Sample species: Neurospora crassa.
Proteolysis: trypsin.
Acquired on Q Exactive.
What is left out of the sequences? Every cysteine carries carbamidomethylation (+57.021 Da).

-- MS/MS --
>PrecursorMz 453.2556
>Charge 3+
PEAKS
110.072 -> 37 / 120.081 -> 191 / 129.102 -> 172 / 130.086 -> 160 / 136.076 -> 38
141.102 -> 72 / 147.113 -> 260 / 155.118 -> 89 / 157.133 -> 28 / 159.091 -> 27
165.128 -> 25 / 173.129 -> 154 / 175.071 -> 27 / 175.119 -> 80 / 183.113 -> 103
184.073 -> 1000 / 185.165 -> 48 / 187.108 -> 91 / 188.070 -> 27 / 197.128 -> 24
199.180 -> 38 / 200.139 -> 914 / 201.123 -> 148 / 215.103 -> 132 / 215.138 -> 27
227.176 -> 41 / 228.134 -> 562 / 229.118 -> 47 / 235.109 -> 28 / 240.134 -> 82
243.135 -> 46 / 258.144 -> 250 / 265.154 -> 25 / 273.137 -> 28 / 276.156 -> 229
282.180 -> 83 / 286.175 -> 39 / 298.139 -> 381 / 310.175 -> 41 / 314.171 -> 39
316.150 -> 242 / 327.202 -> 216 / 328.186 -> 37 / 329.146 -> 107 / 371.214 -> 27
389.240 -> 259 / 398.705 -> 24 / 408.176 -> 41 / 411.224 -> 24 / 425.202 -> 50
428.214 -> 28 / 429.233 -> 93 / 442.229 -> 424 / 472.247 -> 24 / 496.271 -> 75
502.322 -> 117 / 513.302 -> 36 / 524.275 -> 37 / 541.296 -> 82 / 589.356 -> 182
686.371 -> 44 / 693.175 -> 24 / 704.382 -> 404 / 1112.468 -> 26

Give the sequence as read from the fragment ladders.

Precursor at m/z 453.2556 and 3+, hence neutral mass 1356.745 Da.

y ions: C-terminus first, starting mass water plus a proton (19.018):
y1 147.113: +128.095 = K
y2 276.156: +129.043 = E
y3 389.240: +113.084 = L/I
y4 502.322: +113.082 = L/I
y5 589.356: +87.034 = S
y6 704.382: +115.026 = D
Remainder from the last y ion to MH+: 653.37 = a gap (residues unknown)

b fragments, read from the N-terminus, starting with one proton (1.007):
b2 228.134: +227.127 = a gap consistent with A + R, or L/I + N, or Q + V
b3 327.202: +99.068 = V
b4 442.229: +115.027 = D
b5 541.296: +99.067 = V

Across the two ladders, b 541.296 to the complement of y 704.382: 113.08 = L/I

What the steps support is <227.127>VDVLDSLLEK; they leave the rest open. L stands for leucine or isoleucine, which have the same mass.

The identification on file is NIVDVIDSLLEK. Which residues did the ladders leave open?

NI accounts for the 227.127 gap (calc. 227.127).
The whole peptide comes to 1356.750 Da, against 1356.745 measured.

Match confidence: very strong
Peak annotations:
- 129.10: y1-H2O
- 130.09: y1-NH3
- 147.11: y1
- 173.13: SL-CO internal
- 183.11: SL-H2O internal
- 187.11: VD-CO internal
- 199.18: LL-CO internal
- 200.14: a2
- 201.12: SL internal
- 215.10: VD internal
- 215.14: LE-CO internal
- 227.18: LL internal
- 228.13: b2
- 229.12: ID internal
- 243.14: LE internal
- 258.14: y2-H2O
- 276.16: y2
- 286.18: y5-H2O^2
- 298.14: IDS-H2O internal
- 310.18: b3-NH3
- 314.17: VDV internal
- 316.15: IDS internal
- 327.20: b3
- 328.19: IVD internal
- 389.24: y3
- 425.20: b4-NH3
- 429.23: IDSL internal
- 442.23: b4
- 502.32: y4
- 513.30: a5
- 524.28: b5-NH3
- 541.30: b5
- 589.36: y5
- 686.37: y6-H2O
- 704.38: y6